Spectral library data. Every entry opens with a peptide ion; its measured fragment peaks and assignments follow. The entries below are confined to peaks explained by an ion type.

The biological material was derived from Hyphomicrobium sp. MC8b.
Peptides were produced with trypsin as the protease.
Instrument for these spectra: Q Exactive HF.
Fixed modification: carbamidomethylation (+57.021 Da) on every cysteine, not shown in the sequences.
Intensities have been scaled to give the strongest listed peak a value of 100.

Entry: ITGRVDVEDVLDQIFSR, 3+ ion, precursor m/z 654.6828
[985.494 100] b9
[765.391 47] y6
[175.119 36] y1
[650.360 33] y5
[878.471 26] y7
[409.220 23] y3
[642.362 22] b6
[1084.562 20] b10
[522.305 16] y4
[244.093 12] int(DQ)
[187.144 12] a2
[870.464 11] b8
[357.176 10] int(LDQ)
[633.339 10] y5-NH3
[262.151 10] y2
[215.139 9] b2
[158.092 6] y1-NH3
[493.251 5] b9^2+
[392.190 5] y3-NH3
Match confidence: 99%

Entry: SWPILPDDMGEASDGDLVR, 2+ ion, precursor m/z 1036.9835
[1476.626 100] y14
[211.144 64] int(PI)
[183.149 52] int(PI-CO)
[559.320 36] y5
[274.118 31] b2
[1149.523 20] y11
[324.228 18] int(PIL)
[387.271 18] y3
[1264.545 17] y12
[371.171 15] b3
[1018.483 15] y10
[1589.712 14] y15
[175.119 13] y1
[246.123 12] a2
[1379.557 7] y13
[674.350 7] y6
[328.114 6] int(PDD)
[1799.850 6] y17
[484.254 5] b4
[1458.608 5] y14-H2O
[738.820 5] y14^2+
[466.240 5] b4-H2O
[961.461 5] y9
[159.091 5] Imm-W
[795.355 5] y15^2+
[353.161 3] b3-H2O
[579.327 3] b5-H2O
[1702.786 3] y16
Match confidence: 99%